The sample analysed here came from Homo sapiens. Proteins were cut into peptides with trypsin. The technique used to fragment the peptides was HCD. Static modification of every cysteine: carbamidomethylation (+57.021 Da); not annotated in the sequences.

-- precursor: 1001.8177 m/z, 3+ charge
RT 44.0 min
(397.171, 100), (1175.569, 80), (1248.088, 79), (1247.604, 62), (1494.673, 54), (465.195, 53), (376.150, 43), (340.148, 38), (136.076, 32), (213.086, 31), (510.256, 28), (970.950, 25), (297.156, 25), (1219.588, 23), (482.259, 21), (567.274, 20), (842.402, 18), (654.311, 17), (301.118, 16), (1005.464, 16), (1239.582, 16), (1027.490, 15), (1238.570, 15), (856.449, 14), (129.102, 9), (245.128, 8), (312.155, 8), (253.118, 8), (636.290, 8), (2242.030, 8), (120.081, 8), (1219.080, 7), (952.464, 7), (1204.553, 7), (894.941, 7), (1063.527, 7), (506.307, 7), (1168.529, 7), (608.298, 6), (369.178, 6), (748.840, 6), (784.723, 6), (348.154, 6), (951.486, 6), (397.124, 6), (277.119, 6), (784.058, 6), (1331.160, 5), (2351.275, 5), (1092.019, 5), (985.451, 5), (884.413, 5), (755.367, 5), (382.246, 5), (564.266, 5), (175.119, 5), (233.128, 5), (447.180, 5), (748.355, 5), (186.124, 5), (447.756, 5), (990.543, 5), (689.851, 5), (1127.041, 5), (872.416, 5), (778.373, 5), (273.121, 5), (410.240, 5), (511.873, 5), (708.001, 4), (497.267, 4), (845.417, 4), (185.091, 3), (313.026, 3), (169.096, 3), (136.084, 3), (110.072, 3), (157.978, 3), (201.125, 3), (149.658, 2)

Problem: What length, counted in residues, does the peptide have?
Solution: Peptide length = 30 residues.

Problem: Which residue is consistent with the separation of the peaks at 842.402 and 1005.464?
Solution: The match is tyrosine (Y): gap 163.062, residue mass 163.063.

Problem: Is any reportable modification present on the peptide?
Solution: Yes. Modification entry: cyclisation to pyroglutamate on the N-terminus.

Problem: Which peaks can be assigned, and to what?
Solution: 175.12: y1 +R | 608.30: y6 | 755.37: y7 +F | 842.40: y8 +S | 1005.46: y9 +Y | 1168.53: y10 +Y | 1239.58: y11 +A | 1494.67: y14 +PGT | 970.95: y19++ | 1027.49: y20++ +L | 1127.04: y22++ +AQ | 1175.57: y23++ +P | 1219.08: y24++ +S | 1247.60: y25++ +G | 340.15: b3 +(-17.03)-QDL | 397.17: b4 +G | 510.26: b5 +L | 567.27: b6 +G | 654.31: b7 +S | 1063.53: b11 | 245.13: y2-NH3 | 369.18: y7-H2O++ | 1238.57: y25-H2O++ | 636.29: b7-H2O | 1219.59: b13-H2O | 312.16: a3 | 482.26: a5 | 169.10: internal PA | 185.09: internal SP | 186.12: internal GK | 201.13: internal LS | 297.16: internal PAQ | 410.24: internal PAQL | 497.27: internal PAQLS | 120.08: imm(F) | 136.08: imm(Y)

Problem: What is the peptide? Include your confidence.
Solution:
1. (-17.03)-QDLGLGSPAQLSSSGKPGTAYYSFSATSSR | 0.99

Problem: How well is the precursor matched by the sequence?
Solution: A theoretical m/z of 1001.8159 puts the error at +1.8 ppm.